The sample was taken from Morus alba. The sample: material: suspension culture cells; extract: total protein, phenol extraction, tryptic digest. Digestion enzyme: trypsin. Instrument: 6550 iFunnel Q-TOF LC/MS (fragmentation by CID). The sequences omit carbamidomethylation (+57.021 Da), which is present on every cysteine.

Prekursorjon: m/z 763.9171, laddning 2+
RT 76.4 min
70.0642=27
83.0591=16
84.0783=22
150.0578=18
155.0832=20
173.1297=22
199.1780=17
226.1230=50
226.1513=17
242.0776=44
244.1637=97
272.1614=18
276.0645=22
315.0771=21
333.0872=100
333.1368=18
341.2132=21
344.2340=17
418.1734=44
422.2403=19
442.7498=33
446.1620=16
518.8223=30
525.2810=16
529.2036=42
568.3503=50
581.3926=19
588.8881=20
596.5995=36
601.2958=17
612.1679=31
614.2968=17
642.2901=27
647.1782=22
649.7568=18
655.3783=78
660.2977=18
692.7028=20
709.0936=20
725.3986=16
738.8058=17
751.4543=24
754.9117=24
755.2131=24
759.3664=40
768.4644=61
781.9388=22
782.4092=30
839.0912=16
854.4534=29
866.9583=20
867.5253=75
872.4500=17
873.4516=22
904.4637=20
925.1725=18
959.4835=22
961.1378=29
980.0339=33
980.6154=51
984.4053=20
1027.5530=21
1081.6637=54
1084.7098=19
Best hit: DCGLTIVLSPQVPK [99%]
Matched intensity: 50%
Bond coverage: 9 of 13
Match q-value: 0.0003
Precursor neutral mass: 1525.820 Da
Explained peaks: 70.0642 [imm. P], 244.1637 [y2], 272.1614 [int GLT], 276.0645 [b2], 315.0771 [b3-H2O], 333.0872 [b3], 418.1734 [a4], 422.2403 [int PQVP], 446.1620 [b4], 529.2036 [b5-H2O], 568.3503 [y5], 642.2901 [b6-H2O], 655.3783 [y6], 660.2977 [b6], 754.9117 [p-H2O²⁺], 759.3664 [b7], 768.4644 [y7], 854.4534 [b8-H2O], 867.5253 [y8], 872.4500 [b8], 959.4835 [b9], 980.6154 [y9], 1081.6637 [y10]